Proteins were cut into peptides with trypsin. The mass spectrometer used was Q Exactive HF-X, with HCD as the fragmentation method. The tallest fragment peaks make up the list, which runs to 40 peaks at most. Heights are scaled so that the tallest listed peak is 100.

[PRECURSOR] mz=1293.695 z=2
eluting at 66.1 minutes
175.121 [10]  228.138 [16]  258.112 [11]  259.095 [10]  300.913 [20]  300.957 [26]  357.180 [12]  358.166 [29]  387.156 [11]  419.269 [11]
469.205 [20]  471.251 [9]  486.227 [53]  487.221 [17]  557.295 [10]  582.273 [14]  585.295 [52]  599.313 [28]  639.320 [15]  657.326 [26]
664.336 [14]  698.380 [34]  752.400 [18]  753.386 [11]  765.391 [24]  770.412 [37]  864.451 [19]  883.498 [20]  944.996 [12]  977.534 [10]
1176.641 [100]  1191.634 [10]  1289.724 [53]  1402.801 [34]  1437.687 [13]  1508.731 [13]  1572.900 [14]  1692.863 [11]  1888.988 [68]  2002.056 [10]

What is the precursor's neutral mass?
First m/z − 1.00728, then × 2: 2585.375 Da.

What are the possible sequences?
VQEEVIPVALADMDVIVTSQTGSGK [firm, 99%]

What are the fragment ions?
* 664.336 = y7
* 765.391 = y8
* 864.451 = y9
* 977.534 = y10
* 1191.634 = y12
* 1437.687 = y14
* 1508.731 = y15
* 1692.863 = y17
* 1888.988 = y19
* 944.996 = y19 2+
* 2002.056 = y20
* 228.138 = b2
* 357.180 = b3
* 486.227 = b4
* 585.295 = b5
* 698.380 = b6
* 469.205 = b4-NH3
* 557.295 = a5
* 358.166 = int EEV
* 387.156 = int QEE
* 471.251 = int EEVI